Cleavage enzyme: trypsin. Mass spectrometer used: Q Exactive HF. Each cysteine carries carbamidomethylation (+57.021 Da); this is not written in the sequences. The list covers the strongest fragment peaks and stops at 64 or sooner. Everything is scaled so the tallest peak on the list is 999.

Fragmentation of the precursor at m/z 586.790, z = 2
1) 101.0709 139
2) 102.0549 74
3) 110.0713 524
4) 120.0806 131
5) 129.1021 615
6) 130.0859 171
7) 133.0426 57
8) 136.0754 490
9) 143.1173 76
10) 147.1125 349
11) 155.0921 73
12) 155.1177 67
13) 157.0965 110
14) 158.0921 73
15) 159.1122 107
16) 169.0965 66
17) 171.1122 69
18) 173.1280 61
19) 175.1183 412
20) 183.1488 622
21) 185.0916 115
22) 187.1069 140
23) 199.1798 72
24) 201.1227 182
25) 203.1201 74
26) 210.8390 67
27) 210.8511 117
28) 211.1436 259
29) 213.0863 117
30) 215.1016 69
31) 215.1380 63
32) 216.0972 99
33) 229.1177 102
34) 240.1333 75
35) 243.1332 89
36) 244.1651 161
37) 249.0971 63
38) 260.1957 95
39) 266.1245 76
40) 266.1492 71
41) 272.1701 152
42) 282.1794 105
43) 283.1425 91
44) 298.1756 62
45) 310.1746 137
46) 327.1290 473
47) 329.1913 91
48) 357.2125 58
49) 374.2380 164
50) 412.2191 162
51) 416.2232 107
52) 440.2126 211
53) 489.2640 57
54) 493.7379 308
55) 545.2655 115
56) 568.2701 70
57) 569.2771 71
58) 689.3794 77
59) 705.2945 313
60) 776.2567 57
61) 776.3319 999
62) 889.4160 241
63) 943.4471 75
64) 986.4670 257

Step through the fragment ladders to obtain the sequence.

The precursor, m/z 586.790 with charge state 2+, has neutral mass 1171.565 Da.

y series from the C-terminal end, starting value H2O + H+ (19.018):
y1 175.1183: +156.1005 = R
y3 329.1913: +154.0730 = tentatively G + P, order unknown
y4 416.2232: +87.0319 = S
y5 545.2655: +129.0423 = E
y6 705.2945: +160.0290 = C(+57.02)
y7 776.3319: +71.0374 = A
y8 889.4160: +113.0841 = L/I
y9 986.4670: +97.0510 = P
Delta (MH+ - last y): 186.11 = tentatively S + V, order unknown

That gives {186.11}PLACES{154.0730}R; these steps do not settle the rest. L stands for leucine or isoleucine, which have the same mass.

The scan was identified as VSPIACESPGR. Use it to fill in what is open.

VS accounts for the 186.11 gap (calc. 186.100).
PG accounts for the 154.0730 gap (calc. 154.074).
Its calculated mass is 1171.566 Da, and the precursor gives 1171.565.

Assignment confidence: confident
Explained peaks:
102.0549	imm(E)
133.0426	imm(C(cam))
158.0921	y(1)-NH3+
159.1122	a(2)+
169.0965	b(2)-H2O+
175.1183	y(1)+
187.1069	b(2)+
266.1492	b(3)-H2O+
282.1794	PIA internal
298.1756	SPI internal
329.1913	y(3)+
416.2232	y(4)+
493.7379	y(9)++
545.2655	y(5)+
705.2945	y(6)+
776.3319	y(7)+
889.4160	y(8)+
986.4670	y(9)+